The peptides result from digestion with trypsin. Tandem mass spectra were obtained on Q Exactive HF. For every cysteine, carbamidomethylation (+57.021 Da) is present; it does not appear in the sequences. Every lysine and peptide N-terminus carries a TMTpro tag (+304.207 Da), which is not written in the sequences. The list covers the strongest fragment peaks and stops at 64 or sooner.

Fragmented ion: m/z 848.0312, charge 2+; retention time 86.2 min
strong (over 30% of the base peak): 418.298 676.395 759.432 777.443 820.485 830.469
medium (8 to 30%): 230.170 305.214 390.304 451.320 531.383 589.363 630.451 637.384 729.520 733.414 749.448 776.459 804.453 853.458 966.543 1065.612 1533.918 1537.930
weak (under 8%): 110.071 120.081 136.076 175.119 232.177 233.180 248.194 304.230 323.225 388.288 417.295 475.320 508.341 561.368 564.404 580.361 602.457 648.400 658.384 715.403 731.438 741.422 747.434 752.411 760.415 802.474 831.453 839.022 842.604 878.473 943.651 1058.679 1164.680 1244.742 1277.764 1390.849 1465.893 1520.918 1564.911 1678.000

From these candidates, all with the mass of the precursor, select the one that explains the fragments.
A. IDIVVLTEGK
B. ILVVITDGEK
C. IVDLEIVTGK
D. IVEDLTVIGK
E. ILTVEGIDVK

B, sequence ILVVITDGEK. Matched b and y ion counts: 7 for A, 17 for B, 5 for C, 5 for D and 6 for E.

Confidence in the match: very strong, 99%
Assignments:
- cleaved tag, 305.214
- a1, 390.304
- b1, 418.298
- y1, 451.320
- b2, 531.383
- y2, 580.361
- a3, 602.457
- b3, 630.451
- y3, 637.384
- b4, 729.520
- y4, 752.411
- prec-H2O++, 839.022
- b5, 842.604
- y5, 853.458
- b6, 943.651
- y6, 966.543
- b7, 1058.679
- y7, 1065.612
- y8, 1164.680
- b9, 1244.742
- y9, 1277.764